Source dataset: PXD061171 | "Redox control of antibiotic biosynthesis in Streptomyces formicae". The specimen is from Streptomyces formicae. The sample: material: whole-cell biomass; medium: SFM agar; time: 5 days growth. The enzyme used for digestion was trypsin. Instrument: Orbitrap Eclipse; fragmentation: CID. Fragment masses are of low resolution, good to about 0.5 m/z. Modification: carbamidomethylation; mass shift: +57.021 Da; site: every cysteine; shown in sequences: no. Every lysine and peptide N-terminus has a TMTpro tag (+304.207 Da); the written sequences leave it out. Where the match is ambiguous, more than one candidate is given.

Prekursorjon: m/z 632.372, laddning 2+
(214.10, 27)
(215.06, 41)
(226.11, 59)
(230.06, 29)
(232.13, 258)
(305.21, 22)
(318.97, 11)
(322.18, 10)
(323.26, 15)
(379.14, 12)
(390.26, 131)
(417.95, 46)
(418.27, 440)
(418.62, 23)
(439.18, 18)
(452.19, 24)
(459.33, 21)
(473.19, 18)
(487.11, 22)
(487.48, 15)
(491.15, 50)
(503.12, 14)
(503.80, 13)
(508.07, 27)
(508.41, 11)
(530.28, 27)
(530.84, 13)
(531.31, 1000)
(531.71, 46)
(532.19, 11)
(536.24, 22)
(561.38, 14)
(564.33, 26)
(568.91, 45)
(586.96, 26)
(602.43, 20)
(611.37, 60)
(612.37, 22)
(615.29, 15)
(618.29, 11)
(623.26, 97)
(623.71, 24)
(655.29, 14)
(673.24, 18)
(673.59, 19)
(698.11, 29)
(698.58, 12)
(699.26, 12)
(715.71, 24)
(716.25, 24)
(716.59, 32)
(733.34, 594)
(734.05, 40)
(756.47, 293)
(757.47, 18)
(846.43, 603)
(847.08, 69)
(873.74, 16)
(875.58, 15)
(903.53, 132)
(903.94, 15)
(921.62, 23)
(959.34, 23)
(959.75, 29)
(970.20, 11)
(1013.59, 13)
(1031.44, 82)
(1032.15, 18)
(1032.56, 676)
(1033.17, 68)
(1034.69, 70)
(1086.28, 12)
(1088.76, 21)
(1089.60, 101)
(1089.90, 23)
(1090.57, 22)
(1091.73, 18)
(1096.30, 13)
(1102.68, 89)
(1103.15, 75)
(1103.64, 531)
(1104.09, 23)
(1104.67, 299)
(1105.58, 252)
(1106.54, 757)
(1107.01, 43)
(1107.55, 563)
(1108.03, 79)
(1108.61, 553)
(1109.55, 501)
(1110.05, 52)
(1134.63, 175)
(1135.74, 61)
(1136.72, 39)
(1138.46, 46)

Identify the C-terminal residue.
That is arginine (R).

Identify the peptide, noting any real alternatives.
LLPQFEGR (secure)

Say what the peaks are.
  232.13 y2
  733.34 y6
  846.43 y7
  418.27 b1
  531.31 b2
  756.47 b4
  903.53 b5
  1032.56 b6
  1089.60 b7
  214.10 y2-H2O
  215.06 y2-NH3
  491.15 y4-NH3
  716.25 y6-NH3
  390.26 a1
  623.26 parent-H2O^2
  757.47 b4 isotope